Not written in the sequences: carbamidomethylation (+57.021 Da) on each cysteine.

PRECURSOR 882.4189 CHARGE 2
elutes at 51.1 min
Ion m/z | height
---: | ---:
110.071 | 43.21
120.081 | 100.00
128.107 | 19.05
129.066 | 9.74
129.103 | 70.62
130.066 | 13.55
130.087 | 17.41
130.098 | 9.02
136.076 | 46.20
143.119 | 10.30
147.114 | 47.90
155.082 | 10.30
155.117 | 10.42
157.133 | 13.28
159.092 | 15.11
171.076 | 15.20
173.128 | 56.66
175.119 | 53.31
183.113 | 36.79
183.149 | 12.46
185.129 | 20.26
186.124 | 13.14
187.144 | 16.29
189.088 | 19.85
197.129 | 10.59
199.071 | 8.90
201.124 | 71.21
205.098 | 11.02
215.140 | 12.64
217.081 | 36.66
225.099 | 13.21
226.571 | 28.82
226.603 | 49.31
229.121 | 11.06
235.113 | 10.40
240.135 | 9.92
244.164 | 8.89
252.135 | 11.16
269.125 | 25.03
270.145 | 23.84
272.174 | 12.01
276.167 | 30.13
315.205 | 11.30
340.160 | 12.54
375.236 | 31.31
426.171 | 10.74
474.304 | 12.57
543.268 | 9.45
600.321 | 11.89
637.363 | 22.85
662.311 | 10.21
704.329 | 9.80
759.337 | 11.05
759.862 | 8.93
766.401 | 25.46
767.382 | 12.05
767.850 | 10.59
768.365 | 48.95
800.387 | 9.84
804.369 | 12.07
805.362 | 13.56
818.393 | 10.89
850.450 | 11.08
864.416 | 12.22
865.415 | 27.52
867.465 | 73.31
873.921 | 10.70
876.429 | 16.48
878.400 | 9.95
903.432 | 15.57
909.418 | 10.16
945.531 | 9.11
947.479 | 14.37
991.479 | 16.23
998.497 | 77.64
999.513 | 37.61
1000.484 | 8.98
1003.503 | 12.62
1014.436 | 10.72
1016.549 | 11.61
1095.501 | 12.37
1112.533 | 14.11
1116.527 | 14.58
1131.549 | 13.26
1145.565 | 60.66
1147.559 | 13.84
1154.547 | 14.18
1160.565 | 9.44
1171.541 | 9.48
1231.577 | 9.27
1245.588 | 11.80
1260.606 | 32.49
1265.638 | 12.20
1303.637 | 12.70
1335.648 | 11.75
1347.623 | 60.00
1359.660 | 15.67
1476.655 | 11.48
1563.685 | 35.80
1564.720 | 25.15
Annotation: 175.119: y1 +R, 276.167: y2 +T, 375.236: y3 +V, 474.304: y4 +V, 637.363: y5 +Y, 766.401: y6 +E, 867.465: y7 +T, 998.497: y8 +M, 1145.565: y9 +F, 1260.606: y10 +D, 1347.623: y11 +S, 1476.655: y12 +E, 1563.685: y13 +S, 201.124: b2 +VT, 183.113: b2-H2O, 270.145: b3-H2O, 173.128: a2, 120.081: immonium F, 136.076: immonium Y
Matches:
- VTSESDFMTEYVVTR | secure, 99%
Mods: none
Elemental formula: C76H118N18O28S
Theoretical neutral mass: 1762.8084 Da
Precursor mass error: +8.4 ppm
Share of listed intensity explained: 40%
Cleavages seen: 13 of 14
Precursor neutral mass: 1762.823 Da

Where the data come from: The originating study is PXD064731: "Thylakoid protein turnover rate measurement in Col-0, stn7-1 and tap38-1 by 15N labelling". Biological source: Arabidopsis thaliana. Sample details: strain: Col-0; genotype: wild type; treatment: 15N metabolic labelling. Protease used: trypsin. Instrument used: Orbitrap Exploris 240. Fragmentation used: HCD.